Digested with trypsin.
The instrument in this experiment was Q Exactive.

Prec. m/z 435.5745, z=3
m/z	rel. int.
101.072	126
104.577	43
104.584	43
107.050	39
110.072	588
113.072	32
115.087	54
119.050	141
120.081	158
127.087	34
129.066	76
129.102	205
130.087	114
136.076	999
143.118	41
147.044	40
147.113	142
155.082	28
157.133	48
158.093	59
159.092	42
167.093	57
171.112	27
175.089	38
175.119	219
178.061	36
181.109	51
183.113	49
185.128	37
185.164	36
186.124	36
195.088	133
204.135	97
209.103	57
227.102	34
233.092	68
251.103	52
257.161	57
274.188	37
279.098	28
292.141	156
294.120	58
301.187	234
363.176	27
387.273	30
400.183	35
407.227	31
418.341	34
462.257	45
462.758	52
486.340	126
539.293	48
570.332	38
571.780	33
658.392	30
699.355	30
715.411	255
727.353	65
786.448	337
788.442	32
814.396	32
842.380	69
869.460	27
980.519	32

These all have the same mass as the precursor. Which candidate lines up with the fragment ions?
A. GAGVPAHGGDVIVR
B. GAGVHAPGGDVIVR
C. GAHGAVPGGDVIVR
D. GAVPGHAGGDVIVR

Answer: D, GAVPGHAGGDVIVR. Counting the matched b and y ions gives 9 for A, 8 for B, 8 for C and 11 for D.

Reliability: 0.99
Fragment annotation: 101.072 is a2; 110.072 is H immonium; 129.066 is b2; 158.093 is y1-NH3; 175.119 is y1; 257.161 is y2-NH3; 274.188 is y2; 292.141 is internal PGH; 301.187 is y5^2+; 363.176 is internal PGHA; 387.273 is y3; 462.257 is y9^2+; 462.758 is y9^2+ iso1; 486.340 is y4; 539.293 is y11^2+; 658.392 is y6; 715.411 is y7; 786.448 is y8